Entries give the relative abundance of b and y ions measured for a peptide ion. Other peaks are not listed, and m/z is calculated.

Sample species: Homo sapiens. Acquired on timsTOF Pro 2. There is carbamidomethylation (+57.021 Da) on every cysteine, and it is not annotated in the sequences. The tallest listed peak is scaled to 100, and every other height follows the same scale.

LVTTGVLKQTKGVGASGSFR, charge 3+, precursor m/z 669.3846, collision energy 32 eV
213.160 26 b2
314.207 54 b3
390.704 15 y8^2+
466.241 7 y4
472.277 24 b5
483.262 60 y10^2+
533.786 23 y11^2+
553.273 23 y5
571.345 5 b6
585.366 26 b11^2+
597.815 23 y12^2+
613.877 14 b12^2+
624.310 5 y6
661.862 21 y13^2+
681.331 83 y7
684.429 12 b7
718.404 31 y14^2+
767.939 29 y15^2+
780.400 25 y8
796.449 33 y16^2+
837.421 55 y9
846.973 75 y17^2+
897.497 100 y18^2+
947.031 54 y19^2+
965.516 11 y10
1041.630 21 b10
1066.564 21 y11
1194.623 14 y12
1322.718 5 y13

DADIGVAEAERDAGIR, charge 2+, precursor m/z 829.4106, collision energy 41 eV
302.098 30 b3
345.224 8 y3
416.262 100 y4
472.204 47 b5
571.272 15 b6
642.309 18 b7
687.390 28 y6
771.352 57 b8
842.389 20 b9
1016.512 22 y9
1242.560 15 b12
1356.723 25 y13
1483.702 26 b15

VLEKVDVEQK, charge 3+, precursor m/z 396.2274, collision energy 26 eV
275.171 53 y2
470.297 86 b4
503.282 84 y4
618.309 100 y5
717.378 75 y6
845.473 27 y7
974.515 100 y8